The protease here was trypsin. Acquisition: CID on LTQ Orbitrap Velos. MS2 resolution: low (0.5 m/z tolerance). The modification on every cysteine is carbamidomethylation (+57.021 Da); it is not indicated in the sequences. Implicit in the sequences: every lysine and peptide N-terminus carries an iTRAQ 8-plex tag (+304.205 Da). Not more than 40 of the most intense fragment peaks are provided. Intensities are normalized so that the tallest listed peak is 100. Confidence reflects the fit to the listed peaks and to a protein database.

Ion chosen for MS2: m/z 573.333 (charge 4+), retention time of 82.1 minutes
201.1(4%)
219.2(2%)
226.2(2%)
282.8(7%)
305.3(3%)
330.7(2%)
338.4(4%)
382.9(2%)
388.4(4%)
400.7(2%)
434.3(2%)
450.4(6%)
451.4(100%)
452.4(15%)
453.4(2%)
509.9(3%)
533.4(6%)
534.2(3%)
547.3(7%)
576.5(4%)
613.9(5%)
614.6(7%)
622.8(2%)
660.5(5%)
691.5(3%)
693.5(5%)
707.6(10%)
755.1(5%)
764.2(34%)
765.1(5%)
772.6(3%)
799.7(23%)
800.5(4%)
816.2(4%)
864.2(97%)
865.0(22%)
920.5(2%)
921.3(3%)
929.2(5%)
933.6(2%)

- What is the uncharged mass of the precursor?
  2289.303 Da [(m/z − 1.00728) × 4].

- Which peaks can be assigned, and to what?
  y2^2 = 282.8, y4^2 = 382.9, y1 = 451.4, y1 isotope = 452.4, b2 = 547.3, b3 = 660.5, y3 = 693.5, b10^2 = 707.6, b11^2 = 764.2, y11^2 = 772.6, b12^2 = 799.7, y12^2 = 816.2, b13^2 = 864.2, y14^2 = 929.2, b6 = 933.6

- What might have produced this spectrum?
  ELISADLEHTLAELK
Match confidence: confident, 99%
Not ruled out: none found

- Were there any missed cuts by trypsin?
  Missed sites: 0.

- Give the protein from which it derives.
  Spectrin repeat containing nuclear envelope protein 1 (Syne1, A0ABK0LEP2, Rattus norvegicus), residues 4945 to 4959 (not unique: other genes encoding it, 1).

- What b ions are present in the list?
  b2, b3, b6, b10, b11, b12 and b13.